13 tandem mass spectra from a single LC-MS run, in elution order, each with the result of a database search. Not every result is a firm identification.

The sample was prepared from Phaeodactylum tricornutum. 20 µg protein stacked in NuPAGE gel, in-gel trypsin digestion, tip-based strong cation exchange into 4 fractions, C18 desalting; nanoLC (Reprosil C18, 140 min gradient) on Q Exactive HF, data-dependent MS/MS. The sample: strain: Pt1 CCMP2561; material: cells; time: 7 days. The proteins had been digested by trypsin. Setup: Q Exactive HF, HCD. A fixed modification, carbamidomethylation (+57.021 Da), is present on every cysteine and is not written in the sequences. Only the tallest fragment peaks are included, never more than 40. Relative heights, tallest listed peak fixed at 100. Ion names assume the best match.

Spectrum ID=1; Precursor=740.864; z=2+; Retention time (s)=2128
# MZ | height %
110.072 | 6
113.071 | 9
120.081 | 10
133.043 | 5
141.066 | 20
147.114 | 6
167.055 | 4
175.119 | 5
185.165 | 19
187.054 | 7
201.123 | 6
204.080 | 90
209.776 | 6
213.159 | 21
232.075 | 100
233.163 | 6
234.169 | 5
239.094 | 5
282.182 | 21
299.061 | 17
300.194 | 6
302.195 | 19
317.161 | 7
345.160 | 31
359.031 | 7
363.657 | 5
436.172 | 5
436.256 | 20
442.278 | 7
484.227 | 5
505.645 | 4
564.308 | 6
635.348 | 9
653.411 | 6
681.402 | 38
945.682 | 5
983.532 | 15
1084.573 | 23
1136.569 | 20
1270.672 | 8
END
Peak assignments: 147.114 -> y1; 436.256 -> y4; 564.308 -> y5; 635.348 -> y6; 1136.569 -> y12; 232.075 -> b2; 345.160 -> b3; 201.123 -> y2-NH3; 133.043 -> a1; 204.080 -> a2; 317.161 -> a3; 120.081 -> F immonium
Sequences that fit: {"CAISGSGNVAQFAAK": "fairly high, 90%"}
Chemical formula: C62H101N19O21S

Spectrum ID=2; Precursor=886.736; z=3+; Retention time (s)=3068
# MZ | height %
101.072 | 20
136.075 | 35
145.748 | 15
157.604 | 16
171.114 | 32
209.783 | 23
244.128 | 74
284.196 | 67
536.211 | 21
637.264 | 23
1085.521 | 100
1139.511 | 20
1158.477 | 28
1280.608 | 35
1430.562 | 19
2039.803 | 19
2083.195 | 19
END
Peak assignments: 536.211 -> y4; 637.264 -> y5; 1158.477 -> y10; 171.114 -> b2; 244.128 -> y2-NH3; 101.072 -> Q immonium; 136.075 -> Y immonium
Sequences that fit: {"LGQGGYAGLAHASGM[Oxidation]LAEGTYTCDNK": "low, 60%", "other": "low, 40%"}

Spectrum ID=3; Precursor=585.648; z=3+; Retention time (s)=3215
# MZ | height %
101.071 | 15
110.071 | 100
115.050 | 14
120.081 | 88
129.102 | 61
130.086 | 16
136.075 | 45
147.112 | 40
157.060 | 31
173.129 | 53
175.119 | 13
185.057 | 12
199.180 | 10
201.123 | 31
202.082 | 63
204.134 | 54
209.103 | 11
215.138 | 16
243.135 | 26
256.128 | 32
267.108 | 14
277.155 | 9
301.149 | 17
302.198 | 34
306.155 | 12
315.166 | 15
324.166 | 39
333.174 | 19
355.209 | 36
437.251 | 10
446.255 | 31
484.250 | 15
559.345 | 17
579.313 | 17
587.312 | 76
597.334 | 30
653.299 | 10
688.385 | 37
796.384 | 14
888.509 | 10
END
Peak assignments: 147.112 -> y1; 204.134 -> y2; 333.174 -> y3; 446.255 -> y4; 559.345 -> y5; 688.385 -> y6; 888.509 -> y8; 324.166 -> b3; 437.251 -> b4; 796.384 -> b9; 129.102 -> y1-H2O; 130.086 -> y1-NH3; 315.166 -> y3-H2O; 306.155 -> b3-H2O; 110.071 -> H immonium
Sequences that fit: {"VSHISTGGGASLELLEGK": "high, 99%"}
Chemical formula: C75H127N21O27

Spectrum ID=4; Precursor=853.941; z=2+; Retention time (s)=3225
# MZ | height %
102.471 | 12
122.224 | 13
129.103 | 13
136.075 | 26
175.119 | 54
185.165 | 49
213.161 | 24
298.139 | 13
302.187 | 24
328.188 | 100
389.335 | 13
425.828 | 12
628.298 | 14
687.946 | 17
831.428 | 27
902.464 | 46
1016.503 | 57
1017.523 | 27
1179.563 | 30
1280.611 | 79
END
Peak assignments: 175.119 -> y1; 831.428 -> y7; 902.464 -> y8; 1016.503 -> y9; 1179.563 -> y10; 1280.611 -> y11; 213.161 -> b2; 328.188 -> b3; 185.165 -> a2; 136.075 -> Y immonium
Sequences that fit: {"VLDVTYNASNNELVR": "high, 99%"}
Chemical formula: C73H119N21O26

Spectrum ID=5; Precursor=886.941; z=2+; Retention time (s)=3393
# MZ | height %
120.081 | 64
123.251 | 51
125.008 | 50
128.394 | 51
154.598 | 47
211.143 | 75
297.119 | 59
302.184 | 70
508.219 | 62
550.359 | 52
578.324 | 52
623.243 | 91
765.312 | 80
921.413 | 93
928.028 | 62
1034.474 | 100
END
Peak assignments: 508.219 -> y5; 623.243 -> y6; 765.312 -> y8; 921.413 -> y10; 1034.474 -> y11; 297.119 -> b3-H2O; 211.143 -> internal PI
Sequences that fit: {"EGQTPIIIGVAADSGCGK": "fairly high, 90%"}
Chemical formula: C74H125N21O27S

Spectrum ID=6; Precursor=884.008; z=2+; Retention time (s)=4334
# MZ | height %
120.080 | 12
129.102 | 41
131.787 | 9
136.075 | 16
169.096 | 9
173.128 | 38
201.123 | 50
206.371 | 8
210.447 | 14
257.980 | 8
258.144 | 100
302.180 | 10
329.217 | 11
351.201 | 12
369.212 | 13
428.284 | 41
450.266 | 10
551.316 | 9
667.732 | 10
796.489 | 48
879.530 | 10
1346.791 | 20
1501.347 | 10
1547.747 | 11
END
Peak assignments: 428.284 -> y4; 796.489 -> y8; 201.123 -> b2; 258.144 -> b3; 129.102 -> y1-H2O; 879.530 -> y9-CH4SO; 173.128 -> a2; 169.096 -> internal PA; 369.212 -> internal VPAT
Sequences that fit: {"SLGVPATVVM[Oxidation]PTVAPLAK": "low, 60%", "other": "low, 40%"}

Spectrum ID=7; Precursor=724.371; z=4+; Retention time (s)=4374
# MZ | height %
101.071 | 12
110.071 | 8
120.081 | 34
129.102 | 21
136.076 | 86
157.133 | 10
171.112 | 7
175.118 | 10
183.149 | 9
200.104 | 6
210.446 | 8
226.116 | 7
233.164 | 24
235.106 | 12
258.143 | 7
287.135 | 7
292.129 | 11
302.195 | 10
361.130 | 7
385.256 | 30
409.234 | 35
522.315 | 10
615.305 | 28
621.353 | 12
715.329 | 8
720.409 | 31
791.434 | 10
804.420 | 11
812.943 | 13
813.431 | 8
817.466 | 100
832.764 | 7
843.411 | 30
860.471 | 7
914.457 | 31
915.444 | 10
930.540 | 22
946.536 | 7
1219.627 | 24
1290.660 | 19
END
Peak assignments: 175.118 -> y1; 385.256 -> y3; 522.315 -> y4; 720.409 -> y6; 817.466 -> y7; 409.234 -> y7(2+); 930.540 -> y8; 1219.627 -> y11; 1290.660 -> y12; 258.143 -> b2; 615.305 -> b7; 843.411 -> b9; 914.457 -> b10; 171.112 -> internal GI; 235.106 -> internal AY; 287.135 -> internal SAGA; 292.129 -> internal YQ; 361.130 -> internal ASSD; 101.071 -> Q immonium; 110.071 -> H immonium; 136.076 -> Y immonium
Sequences that fit: {"KESAGAALDAYQAASGIASSDLPPTHPIR": "fairly high, 90%"}
Chemical formula: C125H200N36O43

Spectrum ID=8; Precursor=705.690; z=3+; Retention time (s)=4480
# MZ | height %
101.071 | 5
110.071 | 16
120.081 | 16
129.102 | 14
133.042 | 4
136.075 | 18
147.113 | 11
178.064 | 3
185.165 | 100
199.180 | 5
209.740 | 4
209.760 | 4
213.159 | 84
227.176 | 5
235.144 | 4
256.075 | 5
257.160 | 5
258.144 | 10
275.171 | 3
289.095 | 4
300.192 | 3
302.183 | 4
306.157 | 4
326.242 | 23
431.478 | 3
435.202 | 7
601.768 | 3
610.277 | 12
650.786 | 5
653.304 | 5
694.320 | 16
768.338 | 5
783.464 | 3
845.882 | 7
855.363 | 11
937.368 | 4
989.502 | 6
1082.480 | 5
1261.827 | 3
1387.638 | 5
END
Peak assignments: 147.113 -> y1; 275.171 -> y2; 435.202 -> y3; 653.304 -> y5; 768.338 -> y6; 855.363 -> y7; 1082.480 -> y9; 610.277 -> y10(2+); 1387.638 -> y12; 694.320 -> y12(2+); 845.882 -> y15(2+); 213.159 -> b2; 326.242 -> b3; 129.102 -> y1-H2O; 257.160 -> y2-H2O; 258.144 -> y2-NH3; 601.768 -> y10-NH3(2+); 185.165 -> a2; 199.180 -> internal LL-CO; 227.176 -> internal LL; 289.095 -> internal CQ; 300.192 -> internal LVS; 306.157 -> internal PAH; 101.071 -> Q immonium; 110.071 -> H immonium; 120.081 -> F immonium; 133.042 -> C(cam) immonium
Sequences that fit: {"VLLVSTDPAHNLSDAFCQK": "high, 99%"}
Chemical formula: C92H147N25O30S

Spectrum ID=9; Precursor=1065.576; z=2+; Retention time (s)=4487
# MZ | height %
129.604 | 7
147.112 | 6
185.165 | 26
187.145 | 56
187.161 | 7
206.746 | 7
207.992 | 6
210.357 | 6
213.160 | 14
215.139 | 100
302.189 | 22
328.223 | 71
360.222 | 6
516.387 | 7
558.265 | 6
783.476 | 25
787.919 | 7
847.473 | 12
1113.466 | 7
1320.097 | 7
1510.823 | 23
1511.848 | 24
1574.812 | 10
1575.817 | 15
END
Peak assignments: 147.112 -> y1; 360.222 -> y4; 847.473 -> y9; 1574.812 -> y17; 787.919 -> y17(2+); 215.139 -> b2; 328.223 -> b3; 783.476 -> y9-CH4SO; 1510.823 -> y17-CH4SO; 187.145 -> a2; 185.165 -> internal LV-CO; 213.160 -> internal LV; 1575.817 -> y17 iso1
Sequences that fit: {"TILVEPTSGNTGIGLAM[Oxidation]VAAAK": "fairly high, 90%"}
Chemical formula: C92H160N24O31S

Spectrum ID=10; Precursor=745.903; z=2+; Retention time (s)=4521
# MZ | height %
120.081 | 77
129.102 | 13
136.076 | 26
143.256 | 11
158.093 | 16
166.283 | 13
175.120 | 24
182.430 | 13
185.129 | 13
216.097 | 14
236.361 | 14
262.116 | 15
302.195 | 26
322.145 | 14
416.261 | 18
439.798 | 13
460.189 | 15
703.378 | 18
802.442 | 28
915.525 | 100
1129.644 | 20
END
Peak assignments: 175.120 -> y1; 416.261 -> y4; 703.378 -> y7; 802.442 -> y8; 915.525 -> y9; 216.097 -> b3; 158.093 -> y1-NH3; 460.189 -> b5-NH3; 262.116 -> internal FN; 120.081 -> F immonium
Sequences that fit: {"SGAFNVLVATDVAAR": "fairly high, 90%"}
Chemical formula: C65H107N19O21

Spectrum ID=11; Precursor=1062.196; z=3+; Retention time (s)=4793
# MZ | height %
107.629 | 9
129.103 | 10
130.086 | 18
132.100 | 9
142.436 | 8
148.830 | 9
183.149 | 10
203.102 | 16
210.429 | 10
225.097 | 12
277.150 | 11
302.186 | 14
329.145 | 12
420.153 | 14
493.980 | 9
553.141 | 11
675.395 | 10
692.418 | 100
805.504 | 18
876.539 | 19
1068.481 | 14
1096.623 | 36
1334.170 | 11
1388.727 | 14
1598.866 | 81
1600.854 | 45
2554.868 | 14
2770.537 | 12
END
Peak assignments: 692.418 -> y6; 805.504 -> y7; 876.539 -> y8; 1096.623 -> y10; 1388.727 -> y12; 1598.866 -> y14; 203.102 -> b2; 420.153 -> b4; 675.395 -> y6-NH3; 225.097 -> internal SH; 329.145 -> internal GDGV
Sequences that fit: {"TTGCVLDSGDGVSHTVPIYEGYALPHAVIR": "fairly high, 90%"}
Chemical formula: C140H218N38O45S

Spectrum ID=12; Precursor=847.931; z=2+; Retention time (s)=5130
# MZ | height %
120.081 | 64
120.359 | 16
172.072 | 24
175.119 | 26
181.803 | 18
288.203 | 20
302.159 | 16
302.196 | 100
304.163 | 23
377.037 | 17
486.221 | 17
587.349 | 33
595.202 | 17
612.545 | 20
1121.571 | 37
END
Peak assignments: 175.119 -> y1; 288.203 -> y2; 587.349 -> y5; 172.072 -> b2; 304.163 -> internal VGF; 120.081 -> F immonium
Sequences that fit: {"GNVGFVFTNGDLGEIR": "fairly high, 90%"}
Chemical formula: C75H115N21O24

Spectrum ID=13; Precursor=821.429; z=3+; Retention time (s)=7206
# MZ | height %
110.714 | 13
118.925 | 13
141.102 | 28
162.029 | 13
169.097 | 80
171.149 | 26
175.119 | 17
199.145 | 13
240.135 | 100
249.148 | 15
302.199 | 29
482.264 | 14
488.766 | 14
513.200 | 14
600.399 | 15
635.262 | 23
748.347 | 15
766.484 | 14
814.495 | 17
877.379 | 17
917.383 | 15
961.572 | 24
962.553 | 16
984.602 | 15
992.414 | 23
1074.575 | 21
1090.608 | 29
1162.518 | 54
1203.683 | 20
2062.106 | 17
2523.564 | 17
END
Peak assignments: 175.119 -> y1; 635.262 -> y5; 748.347 -> y6; 877.379 -> y7; 992.414 -> y8; 1162.518 -> y10; 1074.575 -> b9
Sequences that fit: {"YKELQDIIAILGIDELSEEDR": "fairly high, 90%"}
Chemical formula: C108H176N26O39